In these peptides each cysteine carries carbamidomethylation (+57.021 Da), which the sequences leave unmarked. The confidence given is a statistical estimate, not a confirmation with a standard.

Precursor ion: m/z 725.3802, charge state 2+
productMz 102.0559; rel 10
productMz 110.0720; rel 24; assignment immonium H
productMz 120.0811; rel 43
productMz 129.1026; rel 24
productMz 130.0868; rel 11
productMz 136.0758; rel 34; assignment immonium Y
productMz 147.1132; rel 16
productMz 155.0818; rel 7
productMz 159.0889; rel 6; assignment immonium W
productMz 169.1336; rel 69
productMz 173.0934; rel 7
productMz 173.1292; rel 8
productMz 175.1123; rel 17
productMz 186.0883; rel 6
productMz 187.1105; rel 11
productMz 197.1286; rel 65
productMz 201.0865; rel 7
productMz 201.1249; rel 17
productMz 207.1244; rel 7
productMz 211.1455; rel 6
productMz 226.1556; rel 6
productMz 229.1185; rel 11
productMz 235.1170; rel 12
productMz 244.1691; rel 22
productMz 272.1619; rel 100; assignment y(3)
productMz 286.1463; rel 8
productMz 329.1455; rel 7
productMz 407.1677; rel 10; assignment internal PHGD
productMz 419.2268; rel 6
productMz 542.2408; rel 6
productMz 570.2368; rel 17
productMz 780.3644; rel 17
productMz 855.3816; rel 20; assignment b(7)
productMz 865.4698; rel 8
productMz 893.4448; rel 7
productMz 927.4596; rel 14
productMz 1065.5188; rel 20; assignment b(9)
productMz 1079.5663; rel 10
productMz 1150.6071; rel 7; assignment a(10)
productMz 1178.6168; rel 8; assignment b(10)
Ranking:
1) VWPHGDYPLIPVG (uncertain)

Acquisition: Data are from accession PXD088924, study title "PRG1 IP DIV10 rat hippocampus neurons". Source species: Rattus norvegicus. Proteolysis was carried out with trypsin. The measurements were made on Q Exactive HF-X. The peak lists were processed by MaxQuant, which moves fragments of known charge to their 1+ m/z.